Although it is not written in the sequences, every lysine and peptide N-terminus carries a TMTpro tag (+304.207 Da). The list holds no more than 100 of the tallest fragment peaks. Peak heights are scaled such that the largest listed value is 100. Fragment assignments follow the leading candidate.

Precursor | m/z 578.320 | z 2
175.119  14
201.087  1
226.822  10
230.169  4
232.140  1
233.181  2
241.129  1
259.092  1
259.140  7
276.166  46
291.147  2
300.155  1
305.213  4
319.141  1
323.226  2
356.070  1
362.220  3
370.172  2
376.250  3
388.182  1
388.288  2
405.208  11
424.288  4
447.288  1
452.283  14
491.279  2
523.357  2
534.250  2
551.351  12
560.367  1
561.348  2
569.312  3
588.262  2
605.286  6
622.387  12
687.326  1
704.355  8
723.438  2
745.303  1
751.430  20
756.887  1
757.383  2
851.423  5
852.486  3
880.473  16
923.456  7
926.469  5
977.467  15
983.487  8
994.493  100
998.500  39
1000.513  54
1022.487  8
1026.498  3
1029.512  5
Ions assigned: y1 +R = 175.119, y2 +T = 276.166, y3 +E = 405.208, y4 +E = 534.250, y5 +A = 605.286, y6 +V = 704.355, b1 +F = 452.283, b2 +V = 551.351, b3 +A = 622.387, b4 +E = 751.430, b5 +E = 880.473, y2-17 = 259.140, y3-17 = 388.182, y5-17 = 588.262, y6-17 = 687.326, a1 = 424.288, a2 = 523.357, a4 = 723.438, prec-18^2 = 569.312, internal-VAE = 300.155, cleaved tag = 305.213
Sequence: FVAEETR [almost certain]
Monoisotopic mass: 1154.6256 Da
Cleavages seen: 6 of 6
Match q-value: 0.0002
Order not shown by the fragments: none

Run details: Proteins were cut into peptides with trypsin. Tandem mass spectra were obtained on Orbitrap Fusion Lumos.